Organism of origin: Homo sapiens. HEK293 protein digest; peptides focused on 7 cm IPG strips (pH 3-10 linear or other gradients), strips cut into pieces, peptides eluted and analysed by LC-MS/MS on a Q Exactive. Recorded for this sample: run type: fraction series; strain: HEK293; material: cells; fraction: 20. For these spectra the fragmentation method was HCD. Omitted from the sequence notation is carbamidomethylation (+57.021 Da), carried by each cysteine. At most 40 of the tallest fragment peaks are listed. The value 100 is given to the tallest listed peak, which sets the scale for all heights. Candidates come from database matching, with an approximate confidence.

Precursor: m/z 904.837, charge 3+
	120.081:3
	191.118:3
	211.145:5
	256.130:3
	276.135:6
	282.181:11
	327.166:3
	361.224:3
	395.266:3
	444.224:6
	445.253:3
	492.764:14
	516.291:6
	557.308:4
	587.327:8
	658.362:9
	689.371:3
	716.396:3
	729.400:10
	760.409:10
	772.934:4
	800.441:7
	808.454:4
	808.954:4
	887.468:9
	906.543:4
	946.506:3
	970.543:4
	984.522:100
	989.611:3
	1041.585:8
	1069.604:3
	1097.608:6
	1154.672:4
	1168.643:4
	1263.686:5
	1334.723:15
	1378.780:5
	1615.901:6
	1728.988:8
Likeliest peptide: AFGLSVPNVHGALAPLAIPSAAAAAAAAGR (prob. 99%)
Elemental formula: C122H198N36O34
Theoretical neutral mass: 2711.4871 Da
Matched intensity: 85%
Backbone bonds with an ion: 15 of 29
Order not fixed by the main ion series: A1-G3, L4-V6, P7-L13, A26-R30
Ions assigned: 984.522 [y12], 1334.723 [b14], 492.764 [y12(2+)], 282.181 [int. LAP], 729.400 [y9], 658.362 [y8], 887.468 [y11], 1728.988 [b18], 587.327 [y7], 800.441 [y10], 1615.901 [b17], 516.291 [y6], 1097.608 [y13], 276.135 [b3], 1378.780 [y16], 1263.686 [b13], 211.145 [int. PL], 808.954 [y19-NH3(2+)], 557.308 [b6-H2O], 808.454 [b17(2+)], 772.934 [b16(2+)], 1168.643 [y14], 716.396 [b15(2+)], 256.130 [int. PSA], 445.253 [y5], 1069.604 [y24(2+)], 327.166 [int. PSAA], 395.266 [int. LAPL], 120.081 [immonium F], 191.118 [a2]